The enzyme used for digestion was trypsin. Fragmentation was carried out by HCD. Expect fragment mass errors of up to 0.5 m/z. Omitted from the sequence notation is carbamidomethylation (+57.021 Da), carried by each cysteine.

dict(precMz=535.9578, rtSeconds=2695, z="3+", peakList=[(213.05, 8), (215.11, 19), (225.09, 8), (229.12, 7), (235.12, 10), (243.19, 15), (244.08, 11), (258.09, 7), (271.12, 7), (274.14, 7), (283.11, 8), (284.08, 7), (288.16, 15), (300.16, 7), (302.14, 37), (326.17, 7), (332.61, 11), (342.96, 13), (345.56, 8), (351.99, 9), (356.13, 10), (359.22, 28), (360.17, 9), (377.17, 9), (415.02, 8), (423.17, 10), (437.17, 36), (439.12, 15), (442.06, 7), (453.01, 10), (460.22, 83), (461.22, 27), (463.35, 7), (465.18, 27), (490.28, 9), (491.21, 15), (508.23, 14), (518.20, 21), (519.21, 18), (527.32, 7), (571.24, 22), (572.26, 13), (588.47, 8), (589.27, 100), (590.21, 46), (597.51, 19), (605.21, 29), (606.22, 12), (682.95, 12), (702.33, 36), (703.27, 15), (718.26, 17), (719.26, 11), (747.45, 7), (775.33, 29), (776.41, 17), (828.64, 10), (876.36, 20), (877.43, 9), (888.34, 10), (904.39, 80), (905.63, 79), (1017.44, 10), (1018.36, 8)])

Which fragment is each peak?
- 288.16: y(2)
- 359.22: y(3)
- 460.22: y(4)
- 589.27: y(5)
- 702.33: y(6)
- 888.34: y(8)
- 377.17: b(3)
- 605.21: b(5)
- 718.26: b(6)
- 775.33: b(7)
- 904.39: b(8)
- 453.01: b(8) 2+
- 1017.44: b(9)
- 271.12: y(2)-NH3
- 571.24: y(5)-H2O
- 360.17: y(3) 13C
- 461.22: y(4) 13C
- 590.21: y(5) 13C
- 606.22: b(5) 13C
- 703.27: y(6) 13C
- 776.41: b(7) 13C

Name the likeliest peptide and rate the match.
GYRVELGEIETALR - very high

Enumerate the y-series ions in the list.
y2, y3, y4, y5, y6 and y8.

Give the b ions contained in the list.
b3, b5, b6, b7, b8 and b9.

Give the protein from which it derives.
Plipastatin synthase subunit C (ppsC, P39847), residues 1904 to 1917.

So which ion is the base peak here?
For m/z 589.27, the assignment is y(5): the last 5 residues (ETALR), charge 1+.